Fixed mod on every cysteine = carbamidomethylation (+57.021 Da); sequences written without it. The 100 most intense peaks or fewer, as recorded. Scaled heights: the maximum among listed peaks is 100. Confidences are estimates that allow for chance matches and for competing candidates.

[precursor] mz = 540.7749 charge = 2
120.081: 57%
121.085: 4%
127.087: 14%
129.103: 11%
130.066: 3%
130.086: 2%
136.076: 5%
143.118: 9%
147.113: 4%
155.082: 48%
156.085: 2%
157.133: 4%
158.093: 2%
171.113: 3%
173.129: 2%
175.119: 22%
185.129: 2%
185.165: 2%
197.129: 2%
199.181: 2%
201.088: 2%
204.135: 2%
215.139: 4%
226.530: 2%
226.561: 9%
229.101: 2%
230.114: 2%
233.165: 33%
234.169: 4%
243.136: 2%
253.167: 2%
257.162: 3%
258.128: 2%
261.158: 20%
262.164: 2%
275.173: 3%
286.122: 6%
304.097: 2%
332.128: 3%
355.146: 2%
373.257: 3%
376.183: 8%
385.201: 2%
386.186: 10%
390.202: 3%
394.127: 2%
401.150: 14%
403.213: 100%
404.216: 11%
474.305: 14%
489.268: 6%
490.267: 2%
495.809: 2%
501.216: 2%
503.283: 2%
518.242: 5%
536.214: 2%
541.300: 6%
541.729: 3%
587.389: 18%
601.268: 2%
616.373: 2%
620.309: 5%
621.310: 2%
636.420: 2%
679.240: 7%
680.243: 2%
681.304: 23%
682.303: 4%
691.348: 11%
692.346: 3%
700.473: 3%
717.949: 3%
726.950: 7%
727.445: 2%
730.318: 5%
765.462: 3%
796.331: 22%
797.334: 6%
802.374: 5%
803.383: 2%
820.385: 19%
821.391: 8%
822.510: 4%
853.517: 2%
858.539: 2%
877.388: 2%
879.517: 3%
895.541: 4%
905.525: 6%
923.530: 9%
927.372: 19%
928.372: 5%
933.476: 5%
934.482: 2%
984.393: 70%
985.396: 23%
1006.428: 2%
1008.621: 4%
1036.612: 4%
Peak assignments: 147.113 y1 | 204.135 y2 | 376.183 y4 | 489.268 y5 | 620.309 y6 | 691.348 y7 | 933.476 y9 | 261.158 b2 | 390.202 b3 | 820.385 b7 | 129.103 y1-H2O | 130.086 y1-NH3 | 233.165 a2 | 332.128 internal-EAM | 120.081 Imm-F | 121.085 Imm-F 13C | 234.169 a2 13C | 262.164 b2 13C | 490.267 y5 13C | 621.310 y6 13C | 692.346 y7 13C | 821.391 b7 13C | 934.482 y9 13C
Shortlist:
- FLEAMLDGGK: 99%
Modifications: none | Chemical formula: C48H77N11O15S | Cleavages seen: 9 of 9 | Source protein: Transporter gate domain protein (Ferpe_0602, H9UB39) | Protein's organism: Fervidobacterium pennivorans
Probably mixed in: AVLRPVEGTILTVVR/3 at m/z 541.67, with 171.113 b2 | 175.119 y1 | 373.257 y3 | 474.305 y4 | 587.389 y5 | 636.420 b6 | 700.473 y6 | 765.462 b7 | 858.539 y8 | 923.530 b9 | 1036.612 b10

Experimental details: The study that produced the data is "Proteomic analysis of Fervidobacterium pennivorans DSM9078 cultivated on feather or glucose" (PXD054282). Species of origin: Fervidobacterium pennivorans DSM 9078. Sample details: strain: DSM 9078; genome: CP003260. Enzyme used for proteolysis: trypsin. Source instrument: Orbitrap Exploris 480.